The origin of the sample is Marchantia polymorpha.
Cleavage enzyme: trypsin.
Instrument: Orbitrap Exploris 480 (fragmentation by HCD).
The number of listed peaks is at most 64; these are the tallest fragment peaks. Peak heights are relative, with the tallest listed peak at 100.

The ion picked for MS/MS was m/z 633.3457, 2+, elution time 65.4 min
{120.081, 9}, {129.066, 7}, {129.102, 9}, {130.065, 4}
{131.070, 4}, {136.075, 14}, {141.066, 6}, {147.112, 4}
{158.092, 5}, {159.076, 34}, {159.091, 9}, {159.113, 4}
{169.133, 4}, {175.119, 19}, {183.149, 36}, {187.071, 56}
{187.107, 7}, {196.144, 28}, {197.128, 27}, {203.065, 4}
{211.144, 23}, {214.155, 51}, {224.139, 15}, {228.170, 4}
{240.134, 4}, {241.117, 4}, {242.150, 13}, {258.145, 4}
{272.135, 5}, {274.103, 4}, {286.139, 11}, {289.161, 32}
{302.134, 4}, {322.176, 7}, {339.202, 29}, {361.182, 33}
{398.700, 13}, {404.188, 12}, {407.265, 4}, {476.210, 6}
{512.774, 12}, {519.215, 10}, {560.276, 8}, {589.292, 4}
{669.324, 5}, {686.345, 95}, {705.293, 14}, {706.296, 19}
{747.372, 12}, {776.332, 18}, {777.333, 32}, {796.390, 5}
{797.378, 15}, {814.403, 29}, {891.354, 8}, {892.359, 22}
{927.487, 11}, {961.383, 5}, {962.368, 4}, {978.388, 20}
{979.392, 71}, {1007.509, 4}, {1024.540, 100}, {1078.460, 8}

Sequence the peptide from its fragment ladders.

The precursor at m/z 633.3457, charge 2+, has a neutral mass of 1264.677 Da.

Here is the y series, read from the C-terminus and starting from water plus a proton (19.018):
y1 175.119: +156.101 = R
y? 361.182: +186.063 = perhaps W, or A + D, or E + G (order unknown)
y? 476.210: +115.028 = D
y? 589.292: +113.082 = L/I
y? 686.345: +97.053 = P
y? 814.403: +128.058 = Q
y? 927.487: +113.084 = L/I
y? 1024.540: +97.053 = P
The whole peptide (MH+) lies 241.14 above the last y ion, matching perhaps L/I + Q (order unknown)

Series: b; read from: N-terminus; start: a proton (1.007):
b2 242.150: +241.143 = perhaps L/I + Q (order unknown)
b3 339.202: +97.052 = P

From these steps alone: [gap 241.143]PLQPLD[gap 186.063]R. Any L could be I.

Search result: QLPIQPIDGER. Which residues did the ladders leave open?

241.143: QL, 241.143 by calculation
186.063: GE, 186.064 by calculation
Its calculated mass is 1264.678 Da, and the precursor gives 1264.677.

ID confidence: firm, 99%
Peak assignments: 158.092 y1-NH3, 159.076 int(GE-CO), 175.119 y1, 183.149 int(LP-CO), 187.071 int(GE), 211.144 int(LP), 214.155 a2, 224.139 b2-H2O, 242.150 b2, 286.139 int(IDG), 322.176 b3-NH3, 339.202 b3, 361.182 y3, 398.700 y7-H2O²⁺, 476.210 y4, 512.774 y9²⁺, 589.292 y5, 669.324 y6-NH3, 686.345 y6, 796.390 y7-H2O, 797.378 y7-NH3, 814.403 y7, 927.487 y8, 1007.509 y9-NH3, 1024.540 y9